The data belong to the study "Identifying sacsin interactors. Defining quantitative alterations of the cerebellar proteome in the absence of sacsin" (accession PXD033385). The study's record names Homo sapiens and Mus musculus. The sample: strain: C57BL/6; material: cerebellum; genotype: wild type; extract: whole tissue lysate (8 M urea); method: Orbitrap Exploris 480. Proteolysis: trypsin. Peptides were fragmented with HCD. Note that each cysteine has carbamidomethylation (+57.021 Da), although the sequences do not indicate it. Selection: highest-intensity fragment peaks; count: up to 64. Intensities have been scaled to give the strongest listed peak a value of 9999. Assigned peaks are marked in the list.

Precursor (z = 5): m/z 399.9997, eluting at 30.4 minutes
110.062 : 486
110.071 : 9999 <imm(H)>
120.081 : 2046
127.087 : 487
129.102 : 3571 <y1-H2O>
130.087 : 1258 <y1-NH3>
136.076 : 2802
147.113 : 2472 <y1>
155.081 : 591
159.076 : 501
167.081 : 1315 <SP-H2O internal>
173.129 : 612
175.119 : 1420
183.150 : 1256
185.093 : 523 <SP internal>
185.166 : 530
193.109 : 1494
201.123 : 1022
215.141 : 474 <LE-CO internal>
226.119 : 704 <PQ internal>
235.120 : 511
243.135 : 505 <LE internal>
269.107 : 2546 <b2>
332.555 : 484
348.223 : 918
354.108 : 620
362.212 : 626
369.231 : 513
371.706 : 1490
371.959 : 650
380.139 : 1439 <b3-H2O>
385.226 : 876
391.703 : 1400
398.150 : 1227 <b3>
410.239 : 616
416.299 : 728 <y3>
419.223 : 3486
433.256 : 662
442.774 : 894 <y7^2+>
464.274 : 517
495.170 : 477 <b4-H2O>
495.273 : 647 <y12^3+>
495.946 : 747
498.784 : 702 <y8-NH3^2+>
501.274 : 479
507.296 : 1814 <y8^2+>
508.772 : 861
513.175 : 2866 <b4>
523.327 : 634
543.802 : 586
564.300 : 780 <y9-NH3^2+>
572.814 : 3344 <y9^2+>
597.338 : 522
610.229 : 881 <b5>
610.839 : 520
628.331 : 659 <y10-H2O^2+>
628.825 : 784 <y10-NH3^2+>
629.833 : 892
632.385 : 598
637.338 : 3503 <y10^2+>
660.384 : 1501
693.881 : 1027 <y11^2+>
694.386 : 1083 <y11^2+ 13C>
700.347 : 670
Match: HMEDPLEMERSPQLRK, probability 0.99
PTMs: none; Formula: C83H138N26O27S2; Calculated mass: 1994.9666 Da; Mass error: -2.2 ppm; Backbone bonds with an ion: 10 of 15; Observed mass: 1994.962 Da; Residues whose order the peaks leave open: H1-M2, R10-Q13, L14-R15